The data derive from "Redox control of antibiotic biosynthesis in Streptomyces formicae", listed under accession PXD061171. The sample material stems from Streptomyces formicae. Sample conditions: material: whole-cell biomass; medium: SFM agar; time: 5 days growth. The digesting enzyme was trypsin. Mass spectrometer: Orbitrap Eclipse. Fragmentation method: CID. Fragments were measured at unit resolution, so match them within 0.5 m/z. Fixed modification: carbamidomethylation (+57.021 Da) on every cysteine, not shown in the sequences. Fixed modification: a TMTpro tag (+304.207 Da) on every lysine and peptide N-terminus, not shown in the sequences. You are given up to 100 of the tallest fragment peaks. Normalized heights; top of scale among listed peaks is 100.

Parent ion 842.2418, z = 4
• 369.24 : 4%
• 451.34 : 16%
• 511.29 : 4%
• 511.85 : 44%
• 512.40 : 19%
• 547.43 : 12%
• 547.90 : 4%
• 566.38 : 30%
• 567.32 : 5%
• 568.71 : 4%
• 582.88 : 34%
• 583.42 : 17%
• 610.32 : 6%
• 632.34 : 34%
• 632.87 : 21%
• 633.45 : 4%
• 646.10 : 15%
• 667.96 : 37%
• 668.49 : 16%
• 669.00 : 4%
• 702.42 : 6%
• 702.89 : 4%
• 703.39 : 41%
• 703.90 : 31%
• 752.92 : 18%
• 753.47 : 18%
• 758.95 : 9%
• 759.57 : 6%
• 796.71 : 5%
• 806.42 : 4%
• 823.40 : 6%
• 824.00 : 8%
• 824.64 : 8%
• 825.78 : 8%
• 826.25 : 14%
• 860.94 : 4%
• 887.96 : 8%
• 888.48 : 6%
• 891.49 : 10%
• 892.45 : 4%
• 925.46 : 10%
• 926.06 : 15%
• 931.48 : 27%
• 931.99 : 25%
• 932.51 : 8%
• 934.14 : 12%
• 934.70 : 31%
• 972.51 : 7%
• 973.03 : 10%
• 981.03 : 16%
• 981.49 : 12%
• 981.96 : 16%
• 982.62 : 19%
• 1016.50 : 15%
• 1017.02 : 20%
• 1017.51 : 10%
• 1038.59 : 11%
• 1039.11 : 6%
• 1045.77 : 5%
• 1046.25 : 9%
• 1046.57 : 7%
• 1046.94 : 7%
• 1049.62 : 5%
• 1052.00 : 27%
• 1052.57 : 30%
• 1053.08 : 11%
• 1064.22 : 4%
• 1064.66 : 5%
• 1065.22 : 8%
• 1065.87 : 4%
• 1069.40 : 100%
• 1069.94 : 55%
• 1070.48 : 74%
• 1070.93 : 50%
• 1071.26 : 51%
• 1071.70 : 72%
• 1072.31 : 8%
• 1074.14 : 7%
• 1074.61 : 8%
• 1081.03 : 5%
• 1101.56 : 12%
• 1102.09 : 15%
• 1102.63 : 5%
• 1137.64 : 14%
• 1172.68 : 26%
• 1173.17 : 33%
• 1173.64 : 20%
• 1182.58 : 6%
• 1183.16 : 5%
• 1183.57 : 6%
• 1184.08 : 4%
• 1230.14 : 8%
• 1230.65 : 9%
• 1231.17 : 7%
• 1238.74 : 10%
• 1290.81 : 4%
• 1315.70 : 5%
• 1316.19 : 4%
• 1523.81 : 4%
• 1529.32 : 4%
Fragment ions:
b4^2: 511.85
b9^2: 703.39
b8^2: 667.96
b6^2: 582.88
b7^2: 632.34
b22^3: 934.70
y2: 566.38
y17^2: 1052.57
y14^2: 931.48
y20^2: 1172.68
y16^2: 1017.02
y15^2: 981.03
y1: 451.34
y18^2: 1102.09
y9^2: 646.10
b5^2: 547.43
b15^2: 1038.59
b13^2: 925.46
y5: 891.49
y21^2: 1230.65
y13^2: 887.96
b16-H2O^2: 1065.22
b16^2: 1074.14
y8^2: 610.32
y12^2: 823.40
y2 13C: 567.32
b11^2: 796.71
y5 13C: 892.45
y9: 1290.81
b12^2: 860.94
b1^2: 369.24
Rank 1: KGIDAAVAAVSEELLATARPIDDK, 99%
Formula: C130[13C]21H256N32[15N]6O46
Mass error: -0.2 ppm
Bonds covered: 17 of 23
Source protein: Chaperonin GroEL (groEL, A0A291QDT9)
Precursor neutral mass: 3364.938 Da